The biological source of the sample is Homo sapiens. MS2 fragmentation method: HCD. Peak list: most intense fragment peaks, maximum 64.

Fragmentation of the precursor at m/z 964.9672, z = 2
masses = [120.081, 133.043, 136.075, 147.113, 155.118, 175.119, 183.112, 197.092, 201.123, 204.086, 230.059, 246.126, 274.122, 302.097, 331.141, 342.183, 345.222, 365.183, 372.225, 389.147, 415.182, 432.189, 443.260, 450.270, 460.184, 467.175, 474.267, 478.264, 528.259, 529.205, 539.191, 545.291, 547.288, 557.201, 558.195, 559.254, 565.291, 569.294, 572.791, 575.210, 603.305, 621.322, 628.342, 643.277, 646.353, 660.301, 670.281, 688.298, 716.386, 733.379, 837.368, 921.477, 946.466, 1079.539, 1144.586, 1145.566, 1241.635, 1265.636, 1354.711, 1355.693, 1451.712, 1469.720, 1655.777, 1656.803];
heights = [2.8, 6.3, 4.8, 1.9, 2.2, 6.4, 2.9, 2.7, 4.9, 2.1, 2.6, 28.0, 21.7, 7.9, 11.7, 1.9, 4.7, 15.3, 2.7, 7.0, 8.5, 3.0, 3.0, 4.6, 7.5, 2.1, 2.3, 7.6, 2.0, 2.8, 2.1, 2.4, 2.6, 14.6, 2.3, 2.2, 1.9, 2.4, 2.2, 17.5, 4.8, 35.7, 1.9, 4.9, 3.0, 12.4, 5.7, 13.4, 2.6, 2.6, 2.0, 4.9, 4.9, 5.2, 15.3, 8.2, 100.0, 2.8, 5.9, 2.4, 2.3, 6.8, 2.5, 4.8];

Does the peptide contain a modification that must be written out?
Yes; carbamidomethylation on C1.

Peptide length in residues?
Length: 17 residues.

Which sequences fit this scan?
* C(cam)LGEDLPPTTELEEGLR | 99%

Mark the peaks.
- y1, 175.119
- y3, 345.222
- y4, 474.267
- y5, 603.305
- y6, 716.386
- y8, 946.466
- y10, 1144.586
- y10^2, 572.791
- y11, 1241.635
- y11^2, 621.322
- y12, 1354.711
- y13, 1469.720
- b2, 274.122
- b3, 331.141
- b4, 460.184
- b5, 575.210
- b6, 688.298
- y13-H2O, 1451.712
- b5-H2O, 557.201
- b6-H2O, 670.281
- a1, 133.043
- a2, 246.126
- a4, 432.189
- a6, 660.301
- int GED, 302.097
- int LGED, 415.182

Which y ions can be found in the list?
y1, y3, y4, y5, y6, y8, y10, y11, y12 and y13.

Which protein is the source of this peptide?
Ras GTPase-activating-like protein IQGAP1 (IQGAP1, P46940), residues 57 to 73.